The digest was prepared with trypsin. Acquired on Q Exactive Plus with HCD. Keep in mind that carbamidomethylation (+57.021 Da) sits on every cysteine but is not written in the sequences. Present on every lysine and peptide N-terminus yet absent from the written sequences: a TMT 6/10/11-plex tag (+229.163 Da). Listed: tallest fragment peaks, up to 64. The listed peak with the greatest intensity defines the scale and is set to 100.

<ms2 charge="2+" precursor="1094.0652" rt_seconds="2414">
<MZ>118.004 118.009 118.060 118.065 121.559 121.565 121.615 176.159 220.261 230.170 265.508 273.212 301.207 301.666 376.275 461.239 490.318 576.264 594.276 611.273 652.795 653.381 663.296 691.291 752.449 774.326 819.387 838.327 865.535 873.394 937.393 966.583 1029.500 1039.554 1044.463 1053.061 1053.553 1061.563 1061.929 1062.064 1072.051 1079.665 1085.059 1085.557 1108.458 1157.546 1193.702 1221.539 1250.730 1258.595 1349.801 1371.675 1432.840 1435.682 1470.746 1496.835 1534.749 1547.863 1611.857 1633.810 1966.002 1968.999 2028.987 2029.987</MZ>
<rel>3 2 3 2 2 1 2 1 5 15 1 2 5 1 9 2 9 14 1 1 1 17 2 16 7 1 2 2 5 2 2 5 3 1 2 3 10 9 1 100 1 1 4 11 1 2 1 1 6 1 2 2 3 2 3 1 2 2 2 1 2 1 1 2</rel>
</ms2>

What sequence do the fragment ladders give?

With a charge of 2+, the precursor at m/z 1094.0652 amounts to 2186.116 Da as a neutral molecule.

y series, read from the C-terminus, beginning at water plus a proton (19.018):
y1 376.275: +357.257 = K(+229.16)
y2 490.318: +114.043 = N
y3 653.381: +163.063 = Y
y4 752.449: +99.068 = V
y5 865.535: +113.086 = L/I
y6 966.583: +101.048 = T
y7 1079.665: +113.082 = L/I
y8 1193.702: +114.037 = N
y9 1250.730: +57.028 = G
y10 1349.801: +99.071 = V
y11 1496.835: +147.034 = M(+15.99)
y12 1611.857: +115.022 = D
The whole peptide (MH+) lies 575.27 above the last y ion, matching a gap, perhaps C(+57.02) + W, after taking off the terminal +229.16

The b-ion series, read from the N-terminus, with a start of 1.007 (one proton):
b1 301.207: +300.200 = A with the terminal +229.16
b2 461.239: +160.032 = C(+57.02)
b3 576.264: +115.025 = D
b4 691.291: +115.027 = D
b5 838.327: +147.036 = M(+15.99)
b6 937.393: +99.066 = V
b8 1108.458: +171.065 = a gap, perhaps G + N
b9 1221.539: +113.081 = L/I
b11 1435.682: +214.143 = a gap, perhaps L/I + T
b12 1534.749: +99.067 = V
Remaining mass between the last b ion and MH+ - H2O: 634.36 = unidentified residues

The spectrum is assigned to ACDDM(+15.99)VGNLTLVYNK, calculated mass 2186.112 Da. Telling L from I takes more than these masses.

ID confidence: 0.99
Explained peaks: {"whole tag": 230.170, "a1": 273.212, "b1": 301.207, "y1": 376.275, "b2": 461.239, "y2": 490.318, "b3": 576.264, "y3": 653.381, "a4": 663.296, "b4": 691.291, "y4": 752.449, "b5-CH4SO": 774.326, "b5": 838.327, "y5": 865.535, "b6-CH4SO": 873.394, "b6": 937.393, "y6": 966.583, "b8-CH4SO": 1044.463, "precursor-CH4SO++": 1062.064, "y7": 1079.665, "precursor-H2O++": 1085.059, "precursor-NH3++": 1085.557, "b8": 1108.458, "b9-CH4SO": 1157.546, "y8": 1193.702, "b9": 1221.539, "y9": 1250.730, "b10-CH4SO": 1258.595, "y10": 1349.801, "b11-CH4SO": 1371.675, "y11-CH4SO": 1432.840, "b11": 1435.682, "b12-CH4SO": 1470.746, "y11": 1496.835, "b12": 1534.749, "y12-CH4SO": 1547.863, "y12": 1611.857, "b13-CH4SO": 1633.810}